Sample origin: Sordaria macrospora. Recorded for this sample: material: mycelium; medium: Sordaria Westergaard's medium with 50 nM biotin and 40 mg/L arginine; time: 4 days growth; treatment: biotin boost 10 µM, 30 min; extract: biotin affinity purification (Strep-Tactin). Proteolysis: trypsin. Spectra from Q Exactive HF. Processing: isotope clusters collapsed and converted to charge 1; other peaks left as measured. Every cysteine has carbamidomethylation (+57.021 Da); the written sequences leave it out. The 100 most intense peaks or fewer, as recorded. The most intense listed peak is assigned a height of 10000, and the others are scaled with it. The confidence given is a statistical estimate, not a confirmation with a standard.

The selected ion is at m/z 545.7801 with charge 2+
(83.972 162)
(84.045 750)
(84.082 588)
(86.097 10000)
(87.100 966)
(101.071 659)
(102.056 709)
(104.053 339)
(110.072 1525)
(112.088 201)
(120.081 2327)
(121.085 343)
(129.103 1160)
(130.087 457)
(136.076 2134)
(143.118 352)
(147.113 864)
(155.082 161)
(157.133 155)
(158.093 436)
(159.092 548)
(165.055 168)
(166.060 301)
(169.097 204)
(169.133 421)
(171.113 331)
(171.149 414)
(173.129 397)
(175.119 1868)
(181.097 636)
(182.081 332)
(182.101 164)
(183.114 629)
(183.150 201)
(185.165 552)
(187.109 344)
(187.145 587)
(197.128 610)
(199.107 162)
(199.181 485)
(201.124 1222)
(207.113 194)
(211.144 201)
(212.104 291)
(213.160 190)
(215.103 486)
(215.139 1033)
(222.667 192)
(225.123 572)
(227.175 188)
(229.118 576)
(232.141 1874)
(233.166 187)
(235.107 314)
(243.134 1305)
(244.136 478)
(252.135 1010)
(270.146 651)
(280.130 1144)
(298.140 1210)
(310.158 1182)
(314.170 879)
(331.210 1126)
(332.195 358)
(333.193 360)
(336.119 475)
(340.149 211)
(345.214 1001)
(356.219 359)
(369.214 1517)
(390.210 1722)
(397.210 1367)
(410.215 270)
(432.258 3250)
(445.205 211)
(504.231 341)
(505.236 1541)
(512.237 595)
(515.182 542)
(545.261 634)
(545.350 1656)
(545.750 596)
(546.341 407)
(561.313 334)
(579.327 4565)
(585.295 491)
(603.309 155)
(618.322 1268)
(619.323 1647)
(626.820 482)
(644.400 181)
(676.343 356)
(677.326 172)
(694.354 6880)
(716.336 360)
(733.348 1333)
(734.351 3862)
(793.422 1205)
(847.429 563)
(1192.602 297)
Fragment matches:
- y(1), 175.119
- y(2), 232.141
- y(3), 331.210
- y(4), 432.258
- y(5), 579.327
- y(6), 694.354
- y(7), 793.422
- b(3), 298.140
- b(4), 397.210
- b(5), 512.237
- y(1)-NH3, 158.093
- y(5)-H2O, 561.313
- y(6)-H2O, 676.343
- y(6)-NH3, 677.326
- b(3)-H2O, 280.130
- a(1), 84.045
- a(3), 270.146
- a(4), 369.214
- internal-VVD, 314.170
- Imm-Q, 101.071
- Imm-R-NH3, 112.088
- Imm-F, 120.081
- Imm-F isotope, 121.085
Interpretation: [-17.0265]-QSVVDFTVGR (confident)
Mods: cyclisation to pyroglutamate on the N-terminus
Elemental formula: C48H75N13O16
Theoretical neutral mass: 1089.5455 Da
Mass error: +0.2 ppm
Explained intensity: 37%
Bonds covered: 7 of 9
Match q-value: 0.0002
Protein: Peptidase S59 domain-containing protein (SMACR_03414, A0A8S8ZGR2)
Species: Sordaria macrospora
Measured neutral mass: 1089.546 Da
Residues the ladder does not order: Q1-V3